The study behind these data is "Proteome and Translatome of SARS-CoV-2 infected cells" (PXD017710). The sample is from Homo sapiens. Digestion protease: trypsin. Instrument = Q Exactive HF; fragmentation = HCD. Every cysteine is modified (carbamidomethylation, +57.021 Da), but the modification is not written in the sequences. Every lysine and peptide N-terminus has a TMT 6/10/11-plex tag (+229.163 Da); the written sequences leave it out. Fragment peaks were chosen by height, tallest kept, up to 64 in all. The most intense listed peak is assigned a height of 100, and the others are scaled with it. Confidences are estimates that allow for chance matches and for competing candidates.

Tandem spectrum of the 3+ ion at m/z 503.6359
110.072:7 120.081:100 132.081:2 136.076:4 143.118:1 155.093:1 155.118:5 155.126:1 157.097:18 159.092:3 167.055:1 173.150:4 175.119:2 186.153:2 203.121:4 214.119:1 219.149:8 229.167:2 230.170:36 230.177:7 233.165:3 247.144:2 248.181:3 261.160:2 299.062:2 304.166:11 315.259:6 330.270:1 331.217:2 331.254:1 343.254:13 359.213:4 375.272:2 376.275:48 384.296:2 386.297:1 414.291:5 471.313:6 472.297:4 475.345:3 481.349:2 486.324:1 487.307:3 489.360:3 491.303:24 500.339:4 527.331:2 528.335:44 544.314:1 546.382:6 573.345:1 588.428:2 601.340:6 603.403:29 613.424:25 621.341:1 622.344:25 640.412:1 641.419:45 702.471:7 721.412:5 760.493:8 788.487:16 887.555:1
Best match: IAGGLFVMDK, 0.99
PTMs: only the fixed ones
Molecular formula: C64[13C]8H119N13[15N]2O17S
From protein: Polypeptide N-acetylgalactosaminyltransferase 2 (GALNT2, Q10471)
Order taken from the database: none
Marked peaks: 120.081 -> imm(F), 219.149 -> int FV-28, 230.170 -> tag ion, 233.165 -> int LF-28, 247.144 -> int FV, 261.160 -> int LF, 315.259 -> a1, 343.254 -> b1, 376.275 -> y1, 386.297 -> a2, 414.291 -> b2, 471.313 -> b3, 491.303 -> y2, 500.339 -> a4, 528.335 -> b4, 613.424 -> a5, 622.344 -> y3, 641.419 -> b5, 721.412 -> y4, 760.493 -> a6, 788.487 -> b6, 887.555 -> b7